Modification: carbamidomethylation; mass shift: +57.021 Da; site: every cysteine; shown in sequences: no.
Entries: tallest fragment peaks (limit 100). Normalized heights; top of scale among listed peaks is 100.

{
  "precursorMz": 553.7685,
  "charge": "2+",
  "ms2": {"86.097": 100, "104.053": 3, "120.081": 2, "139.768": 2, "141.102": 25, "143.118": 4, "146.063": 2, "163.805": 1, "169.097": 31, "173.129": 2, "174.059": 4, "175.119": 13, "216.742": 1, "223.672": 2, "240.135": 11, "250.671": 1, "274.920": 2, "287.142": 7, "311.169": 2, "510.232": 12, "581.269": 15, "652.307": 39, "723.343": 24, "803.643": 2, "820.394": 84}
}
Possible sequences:
1. [+42.0106]-MLPAAAGYDR | confident, 99%
Chemical formula: C48H75N13O15S; Calculated mass: 1105.5226 Da; Intensity explained: 95%; Protein's organism: Nitrososphaera viennensis; Measured neutral mass: 1105.522 Da; Order not shown by the fragments: G7-D9
Annotation: immonium L/I = 86.10, immonium M = 104.05, int PA-CO = 141.10, a1 = 146.06, int PA = 169.10, b1 = 174.06, y1 = 175.12, int PAA = 240.14, b2 = 287.14, int PAAA = 311.17, y4 = 510.23, y5 = 581.27, y6 = 652.31, y7 = 723.34, y8 = 820.39

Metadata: The sample derives from Nitrososphaera viennensis EN76. Digestion enzyme: trypsin. Which instrument? Q Exactive Plus. The software merged each recognised isotope cluster into one peak at charge 1.